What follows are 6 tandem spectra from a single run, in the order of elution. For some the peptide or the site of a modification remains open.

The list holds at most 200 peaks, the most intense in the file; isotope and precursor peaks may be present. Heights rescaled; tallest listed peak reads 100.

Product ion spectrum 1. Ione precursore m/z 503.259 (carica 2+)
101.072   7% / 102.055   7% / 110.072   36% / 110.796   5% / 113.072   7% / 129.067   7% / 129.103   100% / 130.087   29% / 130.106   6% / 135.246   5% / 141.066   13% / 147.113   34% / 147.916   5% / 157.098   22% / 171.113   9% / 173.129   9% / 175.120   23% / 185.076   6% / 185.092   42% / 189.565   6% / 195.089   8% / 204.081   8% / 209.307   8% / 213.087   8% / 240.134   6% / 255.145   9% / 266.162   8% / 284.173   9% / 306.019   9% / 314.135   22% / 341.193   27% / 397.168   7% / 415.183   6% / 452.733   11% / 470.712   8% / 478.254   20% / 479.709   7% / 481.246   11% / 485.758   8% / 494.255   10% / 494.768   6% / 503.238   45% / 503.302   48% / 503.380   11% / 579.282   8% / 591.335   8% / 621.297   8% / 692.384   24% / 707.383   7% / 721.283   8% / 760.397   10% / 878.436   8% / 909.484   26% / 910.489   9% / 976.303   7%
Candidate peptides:
1. [Delta:H(2)C(2)]-TGETIHGHK [high]
Assigned peaks: 102.06 E immonium, 110.07 H immonium, 129.10 y1-H2O, 130.09 y1-NH3, 130.11 y1-H2O M+1, 147.11 y1, 157.10 a2, 185.09 b2, 195.09 HG internal, 266.16 y2-H2O, 284.17 y2, 314.14 b3, 341.19 y3, 397.17 b4-H2O, 415.18 b4, 478.25 y4, 494.26 parent-H2O 2+, 591.34 y5, 692.38 y6

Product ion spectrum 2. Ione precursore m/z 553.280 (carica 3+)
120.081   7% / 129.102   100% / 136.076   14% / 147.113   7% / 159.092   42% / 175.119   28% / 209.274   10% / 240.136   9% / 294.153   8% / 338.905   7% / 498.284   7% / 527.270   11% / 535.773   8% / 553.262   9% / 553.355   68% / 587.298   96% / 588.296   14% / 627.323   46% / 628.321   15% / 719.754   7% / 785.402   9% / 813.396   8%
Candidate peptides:
1. GRGNLEWKEPPSMR as its M+1 isotope [high]
Assigned peaks: 159.09 W immonium, 175.12 y1, 294.15 y5 2+, 498.28 b5, 535.77 b9 2+, 587.30 y5, 588.30 y5 M+1, 627.32 b6, 628.32 b6 M+1, 785.40 a7, 813.40 b7

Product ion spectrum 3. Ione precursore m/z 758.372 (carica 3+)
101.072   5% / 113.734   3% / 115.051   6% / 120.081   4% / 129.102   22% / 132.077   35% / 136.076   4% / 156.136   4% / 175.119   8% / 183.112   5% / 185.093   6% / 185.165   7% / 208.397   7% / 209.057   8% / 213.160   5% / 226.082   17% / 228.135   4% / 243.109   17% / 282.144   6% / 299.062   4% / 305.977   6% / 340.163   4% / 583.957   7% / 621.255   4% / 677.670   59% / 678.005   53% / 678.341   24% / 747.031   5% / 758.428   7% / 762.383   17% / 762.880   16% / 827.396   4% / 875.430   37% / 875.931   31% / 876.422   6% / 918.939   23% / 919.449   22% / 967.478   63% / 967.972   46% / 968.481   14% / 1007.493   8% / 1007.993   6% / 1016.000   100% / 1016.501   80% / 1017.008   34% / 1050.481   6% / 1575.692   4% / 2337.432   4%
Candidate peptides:
1. NQPPSPEFVARPVGVC[Propionamide]SMMR [very low]
Assigned peaks: 101.07 Q immonium, 120.08 F immonium, 175.12 y1, 185.09 PS internal, 226.08 b2-NH3, 243.11 b2, 282.14 PPS internal, 340.16 b3, 677.67 y18 3+, 678.01 y18 3+ M+1, 678.34 y18 3+ M+2, 762.38 y13 2+, 762.88 y13 2+ M+1, 875.43 b16 2+, 875.93 b16 2+ M+1, 918.94 b17 2+, 919.45 b17 2+ M+1, 967.48 y17 2+, 967.97 y17 2+ M+1, 968.48 y17 2+ M+2, 1007.49 y18-NH3 2+, 1007.99 y18-NH3 2+ M+1, 1016.00 y18 2+, 1016.50 y18 2+ M+1, 1017.01 y18 2+ M+2, 1050.48 y9

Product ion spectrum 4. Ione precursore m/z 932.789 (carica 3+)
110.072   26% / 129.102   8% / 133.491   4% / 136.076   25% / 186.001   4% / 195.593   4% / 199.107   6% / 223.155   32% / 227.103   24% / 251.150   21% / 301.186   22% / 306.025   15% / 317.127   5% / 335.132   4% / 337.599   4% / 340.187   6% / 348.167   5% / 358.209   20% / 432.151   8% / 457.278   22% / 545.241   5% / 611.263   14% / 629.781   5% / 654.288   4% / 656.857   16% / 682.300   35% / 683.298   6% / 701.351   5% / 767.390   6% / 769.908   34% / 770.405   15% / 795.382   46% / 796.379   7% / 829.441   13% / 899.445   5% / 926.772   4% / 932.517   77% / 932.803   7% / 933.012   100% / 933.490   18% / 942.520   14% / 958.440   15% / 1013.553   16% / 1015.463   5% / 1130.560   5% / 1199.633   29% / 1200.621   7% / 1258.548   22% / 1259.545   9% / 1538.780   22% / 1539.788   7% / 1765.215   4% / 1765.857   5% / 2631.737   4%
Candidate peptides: unassigned

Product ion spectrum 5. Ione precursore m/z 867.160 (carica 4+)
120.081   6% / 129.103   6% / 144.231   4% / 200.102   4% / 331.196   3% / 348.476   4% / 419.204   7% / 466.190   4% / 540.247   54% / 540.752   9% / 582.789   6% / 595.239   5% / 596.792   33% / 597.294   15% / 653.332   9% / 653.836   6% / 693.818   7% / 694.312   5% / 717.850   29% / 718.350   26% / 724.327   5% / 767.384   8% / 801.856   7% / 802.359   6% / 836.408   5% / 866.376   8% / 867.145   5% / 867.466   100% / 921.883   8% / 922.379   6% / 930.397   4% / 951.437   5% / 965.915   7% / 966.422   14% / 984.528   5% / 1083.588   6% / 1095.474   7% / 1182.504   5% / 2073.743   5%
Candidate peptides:
1. NENVDRHVDLLEVAQETDGFSGSDLKEMC[Carbamidomethyl]R as its M+2 isotope [high]
Assigned peaks: 120.08 F immonium, 200.10 AQ internal, 466.19 y3, 540.25 b9 2+, 540.75 b9 2+ M+1, 595.24 y4, 596.79 b10 2+, 597.29 b10 2+ M+1, 653.33 b11 2+, 653.84 b11 2+ M+1, 693.82 y12 2+, 717.85 b12 2+, 718.35 b12 2+ M+1, 767.38 b13 2+, 801.86 y14 2+, 802.36 y14 2+ M+1, 836.41 y6, 921.88 y16-NH3 2+, 922.38 y16-NH3 2+ M+1, 930.40 y16 2+, 951.44 y7, 965.92 y17 2+, 966.42 y17 2+ M+1, 1095.47 y9, 1182.50 y10

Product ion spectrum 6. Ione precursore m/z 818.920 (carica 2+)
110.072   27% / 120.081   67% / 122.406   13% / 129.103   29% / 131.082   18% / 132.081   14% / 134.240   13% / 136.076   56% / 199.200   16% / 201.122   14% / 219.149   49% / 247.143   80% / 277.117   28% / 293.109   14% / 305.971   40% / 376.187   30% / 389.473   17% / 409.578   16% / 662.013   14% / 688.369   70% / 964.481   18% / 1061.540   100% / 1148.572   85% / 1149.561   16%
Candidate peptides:
1. VFEISPFEPW[Oxidation]ITR [moderate]
Assigned peaks: 120.08 F immonium, 201.12 IS internal, 219.15 a2, 247.14 b2, 277.12 FE internal, 376.19 b3, 688.37 y5, 964.48 y7, 1061.54 y8, 1148.57 y9

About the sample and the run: Material from Homo sapiens was analysed. Sample conditions: run type: fraction series; material: kidney cortex biopsy, pooled; fraction: gel slice 16. Proteins were digested with trypsin. Data were collected on Q Exactive HF.